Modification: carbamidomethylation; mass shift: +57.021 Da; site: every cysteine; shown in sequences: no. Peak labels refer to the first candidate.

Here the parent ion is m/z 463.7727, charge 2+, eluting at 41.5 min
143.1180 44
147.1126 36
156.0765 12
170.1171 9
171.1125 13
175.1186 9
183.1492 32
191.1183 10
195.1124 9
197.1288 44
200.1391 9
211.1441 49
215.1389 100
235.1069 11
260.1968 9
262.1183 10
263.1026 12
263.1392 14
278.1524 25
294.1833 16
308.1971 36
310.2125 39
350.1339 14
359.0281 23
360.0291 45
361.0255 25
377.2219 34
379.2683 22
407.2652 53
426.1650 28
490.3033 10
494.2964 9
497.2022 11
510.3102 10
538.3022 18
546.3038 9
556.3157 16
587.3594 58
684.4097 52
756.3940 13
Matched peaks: {"a2": 215.1389, "y5": 587.3594, "PPIV internal": 407.2652, "y6": 684.4097, "PIV internal": 310.2125, "LPP internal": 308.1971, "y1": 147.1126, "y3": 377.2219, "y2": 278.1524, "PPIVM internal": 538.3022, "y5 2+": 294.1833, "y4": 490.3033}
Best candidate: ELPPIVMK
Probability correct: 99%
Chemical formula: C43H75N9O11S; Calculated monoisotopic mass: 925.5307 Da; Mass error: +0.2 ppm; Matched intensity: 48%; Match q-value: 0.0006; From protein: 1,3-beta-glucanosyltransferase (MMYC01_206132, A0A175W1J3); Location: 21-28; Taxon: Madurella mycetomatis; Observed mass: 925.531 Da; Specificity: one end was not made by the enzyme

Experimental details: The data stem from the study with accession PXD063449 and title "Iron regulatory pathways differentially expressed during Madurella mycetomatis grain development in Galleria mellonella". Derived from Madurella mycetomatis. Sample conditions: strain: MM55; material: mycelia; treatment: iron limitation; time: 7 days; medium: iron-deplete yeast nitrogen base with glucose and glutamine, pH 6.5; extract: SDS lysate, FASP tryptic digest. Cleaved with trypsin. Acquisition details: instrument Q Exactive, fragmentation HCD.